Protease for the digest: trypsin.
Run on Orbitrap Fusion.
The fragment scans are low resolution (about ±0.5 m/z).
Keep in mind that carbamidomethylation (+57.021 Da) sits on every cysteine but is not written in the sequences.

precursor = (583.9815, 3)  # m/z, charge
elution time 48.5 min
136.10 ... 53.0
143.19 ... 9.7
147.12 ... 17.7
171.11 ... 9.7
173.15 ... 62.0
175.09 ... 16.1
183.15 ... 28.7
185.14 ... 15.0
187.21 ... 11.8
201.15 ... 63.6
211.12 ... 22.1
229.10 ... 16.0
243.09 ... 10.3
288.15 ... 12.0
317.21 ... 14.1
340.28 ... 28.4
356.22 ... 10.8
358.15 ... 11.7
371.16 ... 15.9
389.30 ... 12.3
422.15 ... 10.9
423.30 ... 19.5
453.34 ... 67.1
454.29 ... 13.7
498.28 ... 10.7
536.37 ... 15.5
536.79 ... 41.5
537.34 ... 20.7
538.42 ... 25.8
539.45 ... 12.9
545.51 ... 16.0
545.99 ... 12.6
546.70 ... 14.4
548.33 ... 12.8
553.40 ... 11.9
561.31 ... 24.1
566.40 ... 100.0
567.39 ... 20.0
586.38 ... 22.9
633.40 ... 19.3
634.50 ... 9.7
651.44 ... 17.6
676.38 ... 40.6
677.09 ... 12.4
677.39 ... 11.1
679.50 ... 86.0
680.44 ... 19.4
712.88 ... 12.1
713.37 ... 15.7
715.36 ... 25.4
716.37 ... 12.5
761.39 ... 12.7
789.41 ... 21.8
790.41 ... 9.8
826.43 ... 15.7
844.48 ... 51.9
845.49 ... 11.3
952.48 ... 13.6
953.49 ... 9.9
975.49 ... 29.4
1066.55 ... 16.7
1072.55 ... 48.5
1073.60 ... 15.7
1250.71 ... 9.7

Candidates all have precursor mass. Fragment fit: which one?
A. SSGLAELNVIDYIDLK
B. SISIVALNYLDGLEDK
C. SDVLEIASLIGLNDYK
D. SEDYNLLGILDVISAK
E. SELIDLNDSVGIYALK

Option B. The counts of b and y ions that match are 5 for A, 9 for B, 2 for C, 1 for D and 1 for E.

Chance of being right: 99%
Matched peaks:
mz,ion
147.12,y_1
561.31,y_5
676.38,y_6
789.41,y_7
952.48,y_8
1066.55,y_9
1250.71,y_11
201.15,b_2
288.15,b_3
183.15,b_2-H2O
553.40,b_6-H2O
586.38,b_11-H2O²⁺
173.15,a_2
136.10,immonium Y
790.41,y_7 isotope
953.49,y_8 isotope